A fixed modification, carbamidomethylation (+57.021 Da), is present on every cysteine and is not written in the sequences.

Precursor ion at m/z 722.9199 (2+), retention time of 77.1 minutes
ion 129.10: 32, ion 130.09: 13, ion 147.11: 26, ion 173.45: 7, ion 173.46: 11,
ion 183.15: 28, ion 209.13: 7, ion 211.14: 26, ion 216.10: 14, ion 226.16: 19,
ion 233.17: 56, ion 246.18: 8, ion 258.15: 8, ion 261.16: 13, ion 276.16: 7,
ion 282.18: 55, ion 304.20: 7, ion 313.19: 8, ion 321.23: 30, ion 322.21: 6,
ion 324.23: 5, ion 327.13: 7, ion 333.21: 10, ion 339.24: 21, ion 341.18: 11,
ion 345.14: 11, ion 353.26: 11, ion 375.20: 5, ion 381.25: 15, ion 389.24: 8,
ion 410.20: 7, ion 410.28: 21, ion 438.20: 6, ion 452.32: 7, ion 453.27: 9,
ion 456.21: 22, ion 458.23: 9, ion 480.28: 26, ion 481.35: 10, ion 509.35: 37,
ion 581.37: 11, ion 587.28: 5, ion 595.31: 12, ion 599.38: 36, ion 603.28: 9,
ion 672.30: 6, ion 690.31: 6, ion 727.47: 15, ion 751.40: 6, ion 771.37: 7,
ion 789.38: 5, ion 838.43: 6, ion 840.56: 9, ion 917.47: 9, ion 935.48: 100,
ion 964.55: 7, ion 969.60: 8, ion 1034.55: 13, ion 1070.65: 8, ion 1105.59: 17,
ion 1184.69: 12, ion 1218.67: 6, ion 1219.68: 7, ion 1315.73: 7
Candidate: FINTEIKPILEK [very likely, 90%]
PTMs: none
Chemical formula: C68H113N15O19
Error: -5.9 ppm
Bond coverage: 9 of 11
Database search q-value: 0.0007
Fragment matches:
mz,ion
233.17,a2
599.38,y5
129.10,y1-H2O
147.11,y1
727.47,y6
261.16,b2
130.09,y1-NH3
1184.69,y10
345.14,int(NTE)
581.37,y5-H2O
453.27,int(PILE)
840.56,y7
458.23,int(INTE)
258.15,y2-H2O
1070.65,y9
969.60,y8
389.24,y3
276.16,y2
327.13,int(NTE-H2O)
452.32,int(IKPI)
324.23,int(PIL)
587.28,b5-H2O
375.20,b3
Another precursor seems to contribute: KPIAVPSGVDFSVK/2 at m/z 722.42, with b2 226.16, y2 246.18, y3 333.21, b3 339.24, b4 410.28, y4 480.28, b5 509.35, y5 595.31, y7 751.40, y8 838.43, y9 935.48, b10 964.55, y10 1034.55, y11 1105.59, y12 1218.67, y13 1315.73

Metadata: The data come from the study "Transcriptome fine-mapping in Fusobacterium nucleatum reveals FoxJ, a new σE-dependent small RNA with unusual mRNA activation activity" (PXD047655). The sample is from Fusobacterium nucleatum subsp. nucleatum ATCC 23726. Digested with trypsin. Instrument: Orbitrap Fusion; fragmentation: HCD.